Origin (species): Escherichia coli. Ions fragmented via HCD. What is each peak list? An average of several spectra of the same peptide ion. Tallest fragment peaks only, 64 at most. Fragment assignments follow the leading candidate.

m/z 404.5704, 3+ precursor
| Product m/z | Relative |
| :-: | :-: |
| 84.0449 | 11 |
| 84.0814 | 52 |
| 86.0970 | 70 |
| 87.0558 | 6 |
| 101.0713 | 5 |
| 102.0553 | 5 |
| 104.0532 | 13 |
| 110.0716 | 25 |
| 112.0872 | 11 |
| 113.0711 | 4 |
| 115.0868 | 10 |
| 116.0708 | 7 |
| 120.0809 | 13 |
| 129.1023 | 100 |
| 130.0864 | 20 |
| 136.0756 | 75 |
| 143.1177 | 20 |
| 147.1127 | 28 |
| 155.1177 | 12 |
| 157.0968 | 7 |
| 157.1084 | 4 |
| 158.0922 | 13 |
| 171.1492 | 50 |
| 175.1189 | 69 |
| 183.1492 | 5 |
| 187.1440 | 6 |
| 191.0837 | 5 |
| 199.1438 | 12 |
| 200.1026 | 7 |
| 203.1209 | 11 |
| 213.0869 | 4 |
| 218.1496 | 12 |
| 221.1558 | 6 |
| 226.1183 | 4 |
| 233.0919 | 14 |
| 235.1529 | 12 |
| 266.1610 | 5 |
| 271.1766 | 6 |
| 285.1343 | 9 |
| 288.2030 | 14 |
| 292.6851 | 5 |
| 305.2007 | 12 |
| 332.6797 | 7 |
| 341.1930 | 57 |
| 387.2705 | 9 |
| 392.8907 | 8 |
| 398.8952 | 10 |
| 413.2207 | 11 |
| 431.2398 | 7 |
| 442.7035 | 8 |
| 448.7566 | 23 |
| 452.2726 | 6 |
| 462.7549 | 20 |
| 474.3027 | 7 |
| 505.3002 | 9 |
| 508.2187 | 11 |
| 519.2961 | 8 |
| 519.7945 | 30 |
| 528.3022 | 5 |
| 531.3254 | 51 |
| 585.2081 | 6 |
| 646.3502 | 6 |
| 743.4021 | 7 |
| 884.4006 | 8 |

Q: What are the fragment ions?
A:
m/z 175.12: y1 +R
m/z 288.20: y2 +I
m/z 387.27: y3 +V
m/z 474.30: y4 +S
m/z 531.33: y5 +G
m/z 646.35: y6 +D
m/z 743.40: y7 +P
m/z 528.30: y9^2+ +RR
m/z 157.10: b2 +GV
m/z 235.15: b4^2+ +RR
m/z 341.19: b6^2+ +PD
m/z 413.22: b8^2+ +GS
m/z 462.75: b9^2+ +V
m/z 519.30: b10^2+ +I
m/z 157.11: y1-H2O
m/z 158.09: y1-NH3
m/z 271.18: y2-NH3
m/z 519.79: y9-NH3^2+
m/z 452.27: b4-NH3
m/z 332.68: b6-NH3^2+
m/z 129.10: a2
m/z 398.90: precursor-NH3^3+
m/z 213.09: PD internal
m/z 86.10: immonium L/I
m/z 112.09: immonium R-NH3

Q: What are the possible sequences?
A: GVRRPDGSVIR (0.99)

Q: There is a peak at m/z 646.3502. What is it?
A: The peak at m/z 646.3502 is the ion y6, which here means the last 6 residues (DGSVIR), charge 1+.

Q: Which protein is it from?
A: Large ribosomal subunit protein uL14 (rplN, P0ADY3), residues 68 to 78.

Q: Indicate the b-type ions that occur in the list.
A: b2, b4, b6, b8, b9 and b10.